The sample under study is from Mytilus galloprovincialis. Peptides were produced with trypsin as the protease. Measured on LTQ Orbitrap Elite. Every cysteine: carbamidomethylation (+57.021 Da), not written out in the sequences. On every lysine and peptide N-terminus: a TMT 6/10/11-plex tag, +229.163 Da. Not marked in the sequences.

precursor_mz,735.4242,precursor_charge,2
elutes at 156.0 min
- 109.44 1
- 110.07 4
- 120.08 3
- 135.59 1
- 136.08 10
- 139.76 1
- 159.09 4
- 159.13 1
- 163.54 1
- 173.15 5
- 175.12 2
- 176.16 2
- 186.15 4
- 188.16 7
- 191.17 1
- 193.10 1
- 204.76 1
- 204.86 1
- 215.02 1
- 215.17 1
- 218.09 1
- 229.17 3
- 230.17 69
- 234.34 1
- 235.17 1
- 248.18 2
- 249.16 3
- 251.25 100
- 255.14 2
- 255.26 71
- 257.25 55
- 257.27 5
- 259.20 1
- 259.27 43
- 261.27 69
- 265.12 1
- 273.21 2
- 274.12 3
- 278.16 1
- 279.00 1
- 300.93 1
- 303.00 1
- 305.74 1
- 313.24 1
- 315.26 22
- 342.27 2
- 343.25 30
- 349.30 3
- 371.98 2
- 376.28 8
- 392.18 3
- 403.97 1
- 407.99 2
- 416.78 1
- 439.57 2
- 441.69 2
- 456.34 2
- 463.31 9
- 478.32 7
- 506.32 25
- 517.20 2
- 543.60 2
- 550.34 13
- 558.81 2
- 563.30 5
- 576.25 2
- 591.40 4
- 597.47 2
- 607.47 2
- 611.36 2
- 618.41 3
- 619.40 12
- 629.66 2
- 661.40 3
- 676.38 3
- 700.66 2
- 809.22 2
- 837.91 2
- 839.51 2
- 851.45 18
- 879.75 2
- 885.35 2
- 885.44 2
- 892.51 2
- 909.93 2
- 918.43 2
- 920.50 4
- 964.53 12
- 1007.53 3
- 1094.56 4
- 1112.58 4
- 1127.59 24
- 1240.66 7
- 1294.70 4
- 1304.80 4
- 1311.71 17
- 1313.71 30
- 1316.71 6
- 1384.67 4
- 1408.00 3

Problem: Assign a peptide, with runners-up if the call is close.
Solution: LYLDWSSK (0.98)

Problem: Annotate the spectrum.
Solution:
immonium Y: 136.08
immonium W: 159.09
cleaved tag: 230.17
a1: 315.26
b1: 343.25
y1: 376.28
int(YLD): 392.18
y2: 463.31
a2: 478.32
b2: 506.32
y3: 550.34
a3: 591.40
b3: 619.40
y5: 851.45
a5: 892.51
b5: 920.50
y6: 964.53
b6: 1007.53
b7: 1094.56
y7: 1127.59

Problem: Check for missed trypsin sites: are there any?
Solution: No missed cleavages.